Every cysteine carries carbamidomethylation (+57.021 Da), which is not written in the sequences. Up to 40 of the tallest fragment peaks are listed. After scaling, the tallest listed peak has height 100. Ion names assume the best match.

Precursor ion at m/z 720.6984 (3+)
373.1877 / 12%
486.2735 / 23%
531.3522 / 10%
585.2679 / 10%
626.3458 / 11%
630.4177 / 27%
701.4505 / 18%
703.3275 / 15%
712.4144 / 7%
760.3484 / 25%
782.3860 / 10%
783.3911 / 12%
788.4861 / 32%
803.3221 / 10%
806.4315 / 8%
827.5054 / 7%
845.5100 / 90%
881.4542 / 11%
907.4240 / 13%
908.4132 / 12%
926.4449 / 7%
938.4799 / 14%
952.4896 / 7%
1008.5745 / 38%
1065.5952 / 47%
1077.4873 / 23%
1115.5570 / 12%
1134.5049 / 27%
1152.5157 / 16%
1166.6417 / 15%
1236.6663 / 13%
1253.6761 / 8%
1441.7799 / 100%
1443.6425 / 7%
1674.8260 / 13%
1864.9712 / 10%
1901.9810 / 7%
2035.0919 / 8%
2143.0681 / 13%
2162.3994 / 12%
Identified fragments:
y8: 845.5100
y10: 1065.5952
y9: 1008.5745
y7: 788.4861
b11-18: 1134.5049
y5: 630.4177
b7: 760.3484
b4: 486.2735
b10-18: 1077.4873
y6: 701.4505
b11: 1152.5157
y11: 1166.6417
b6: 703.3275
b8: 907.4240
y16: 1674.8260
b3: 373.1877
y4: 531.3522
y12: 1253.6761
y8-18: 827.5054
Putative IDs:
  VCLIGCGFSTGYGSAVK(+86.04)VAK - 90%
Modified residues: hydroxyisobutyrylation on K17
Error: -1.0 ppm
Explained intensity: 61%
Bond coverage: 13 of 19
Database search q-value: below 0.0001
Species: Mus musculus

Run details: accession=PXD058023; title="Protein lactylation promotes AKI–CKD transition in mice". Sample origin: Mus musculus. Experimental condition: material: kidney. enzyme=trypsin. MS instrument: timsTOF Pro. Fragments with a clear isotope pattern were recalculated as singly charged ions.